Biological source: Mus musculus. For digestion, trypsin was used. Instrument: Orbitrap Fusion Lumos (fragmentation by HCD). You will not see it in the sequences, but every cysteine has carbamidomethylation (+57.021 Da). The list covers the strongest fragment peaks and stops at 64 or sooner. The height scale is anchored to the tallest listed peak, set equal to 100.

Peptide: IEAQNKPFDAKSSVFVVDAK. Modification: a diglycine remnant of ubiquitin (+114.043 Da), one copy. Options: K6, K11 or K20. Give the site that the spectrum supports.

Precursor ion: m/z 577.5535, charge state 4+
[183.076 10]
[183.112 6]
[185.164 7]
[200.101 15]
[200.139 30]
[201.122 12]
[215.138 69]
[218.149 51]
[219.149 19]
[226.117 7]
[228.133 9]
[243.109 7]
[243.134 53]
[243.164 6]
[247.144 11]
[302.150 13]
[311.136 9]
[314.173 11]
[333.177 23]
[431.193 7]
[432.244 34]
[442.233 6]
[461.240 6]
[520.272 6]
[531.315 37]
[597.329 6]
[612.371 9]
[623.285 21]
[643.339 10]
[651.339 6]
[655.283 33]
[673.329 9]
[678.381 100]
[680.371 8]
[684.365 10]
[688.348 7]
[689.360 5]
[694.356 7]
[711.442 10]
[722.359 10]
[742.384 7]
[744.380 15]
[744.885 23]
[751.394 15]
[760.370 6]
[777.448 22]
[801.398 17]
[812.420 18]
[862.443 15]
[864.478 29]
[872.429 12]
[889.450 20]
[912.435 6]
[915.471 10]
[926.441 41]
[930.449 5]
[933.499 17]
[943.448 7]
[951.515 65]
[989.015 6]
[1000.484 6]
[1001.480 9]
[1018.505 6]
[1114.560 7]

The evidence from b_6 at 684.365, y_14²⁺ at 812.420 and b_10 at 1114.560 fits K11 and not K6. ion(s): y_2 at 218.149, y_6 at 678.381 and y_9 at 951.515 | fits: K11 | does not fit: K20. The answer is K11, corresponding to IEAQNKPFDAK[+114.0429]SSVFVVDAK.

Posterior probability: 99%
Annotation:
int AQ: 200.10
y_2-H2O: 200.14
y_2-NH3: 201.12
a_2: 215.14
y_2: 218.15
int VF-CO: 219.15
int QN: 243.11
b_2: 243.13
int VF: 247.14
b_3: 314.17
y_3: 333.18
int PFDA: 431.19
y_4: 432.24
b_4: 442.23
int FVVD: 461.24
y_5: 531.32
y_10²⁺: 597.33
int PFDAK[+114.0429]: 673.33
y_6: 678.38
b_6: 684.37
b_12²⁺: 722.36
y_7: 777.45
y_14²⁺: 812.42
y_8: 864.48
y_16²⁺: 933.50
y_9: 951.52
y_17-NH3²⁺: 989.02
b_10: 1114.56